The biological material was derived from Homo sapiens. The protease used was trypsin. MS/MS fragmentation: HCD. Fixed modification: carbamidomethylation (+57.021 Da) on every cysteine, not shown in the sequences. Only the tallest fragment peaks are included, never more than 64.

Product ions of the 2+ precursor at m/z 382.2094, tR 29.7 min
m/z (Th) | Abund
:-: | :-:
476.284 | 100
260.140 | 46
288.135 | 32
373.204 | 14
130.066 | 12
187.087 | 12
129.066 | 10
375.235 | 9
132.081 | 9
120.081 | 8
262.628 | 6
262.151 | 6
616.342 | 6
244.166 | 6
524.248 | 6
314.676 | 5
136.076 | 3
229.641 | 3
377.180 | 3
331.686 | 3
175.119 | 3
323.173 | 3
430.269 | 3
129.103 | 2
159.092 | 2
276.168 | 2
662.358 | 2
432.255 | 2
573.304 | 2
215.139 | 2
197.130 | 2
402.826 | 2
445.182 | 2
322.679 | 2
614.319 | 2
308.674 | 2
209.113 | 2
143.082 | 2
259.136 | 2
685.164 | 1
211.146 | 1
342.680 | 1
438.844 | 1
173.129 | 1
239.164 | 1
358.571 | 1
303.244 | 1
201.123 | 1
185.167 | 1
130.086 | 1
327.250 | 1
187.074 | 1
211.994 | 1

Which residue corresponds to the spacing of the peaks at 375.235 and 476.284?
The spacing comes out at 101.049. That corresponds to threonine (T), residue mass 101.048.

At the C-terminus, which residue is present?
Arginine (R).

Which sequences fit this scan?
TWTVTR [good]

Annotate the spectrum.
159.092 -> immonium W, 173.129 -> TV-CO internal, 175.119 -> y1, 201.123 -> TV internal, 229.641 -> y4-H2O^2, 260.140 -> a2, 276.168 -> y2, 288.135 -> b2, 322.679 -> y5-H2O^2, 323.173 -> y5-NH3^2, 331.686 -> y5^2, 373.204 -> precursor-H2O^2, 375.235 -> y3, 476.284 -> y4, 662.358 -> y5